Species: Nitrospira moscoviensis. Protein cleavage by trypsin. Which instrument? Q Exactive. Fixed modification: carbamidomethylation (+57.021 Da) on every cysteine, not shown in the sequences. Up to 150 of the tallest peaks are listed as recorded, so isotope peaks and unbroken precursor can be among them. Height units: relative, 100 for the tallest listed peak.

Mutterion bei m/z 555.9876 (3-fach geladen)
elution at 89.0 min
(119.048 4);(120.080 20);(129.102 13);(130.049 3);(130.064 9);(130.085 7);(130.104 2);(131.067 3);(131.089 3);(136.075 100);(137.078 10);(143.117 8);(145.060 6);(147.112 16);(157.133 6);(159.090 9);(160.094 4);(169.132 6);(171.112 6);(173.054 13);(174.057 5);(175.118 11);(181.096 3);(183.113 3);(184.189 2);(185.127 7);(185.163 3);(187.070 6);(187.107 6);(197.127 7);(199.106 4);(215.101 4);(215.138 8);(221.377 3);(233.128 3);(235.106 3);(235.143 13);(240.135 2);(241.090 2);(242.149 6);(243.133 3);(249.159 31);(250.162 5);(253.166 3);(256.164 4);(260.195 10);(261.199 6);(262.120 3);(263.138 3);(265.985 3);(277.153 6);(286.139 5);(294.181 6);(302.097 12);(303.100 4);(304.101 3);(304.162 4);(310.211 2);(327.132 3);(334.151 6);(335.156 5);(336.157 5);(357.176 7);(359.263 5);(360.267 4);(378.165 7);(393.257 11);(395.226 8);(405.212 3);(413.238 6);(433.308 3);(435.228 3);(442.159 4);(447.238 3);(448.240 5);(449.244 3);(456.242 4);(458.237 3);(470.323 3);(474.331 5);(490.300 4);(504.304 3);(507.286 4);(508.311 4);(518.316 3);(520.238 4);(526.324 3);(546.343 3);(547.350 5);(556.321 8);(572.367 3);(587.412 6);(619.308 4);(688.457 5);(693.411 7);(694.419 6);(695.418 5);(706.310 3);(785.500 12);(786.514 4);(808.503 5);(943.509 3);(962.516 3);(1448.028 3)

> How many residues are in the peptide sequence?
Residues: 15.

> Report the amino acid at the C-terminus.
Lysine, K.

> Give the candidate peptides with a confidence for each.
YVDVAAVYPTITILK
Certainty: good, 90%
Also possible: n/a

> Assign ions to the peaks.
- 129.102: y1-18
- 130.085: y1-17
- 136.075: imm. Y
- 137.078: imm. Y isotope
- 147.112: y1
- 235.143: a2
- 242.149: int. VAA
- 260.195: y2
- 263.138: b2
- 286.139: int. DVA
- 357.176: int. DVAA
- 378.165: b3
- 393.257: y7^2+
- 405.212: int. AAVY
- 413.238: int. PTIT
- 474.331: y4
- 526.324: int. PTITI
- 587.412: y5
- 619.308: b6
- 688.457: y6
- 693.411: y13-18^2+
- 785.500: y7

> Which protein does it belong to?
Mercuric reductase (merA, A0A0K2GIB4), residues 186 to 200.

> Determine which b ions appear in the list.
b2, b3 and b6.

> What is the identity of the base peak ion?
The peak at m/z 136.075 belongs to imm. Y, i.e. the immonium ion of tyrosine.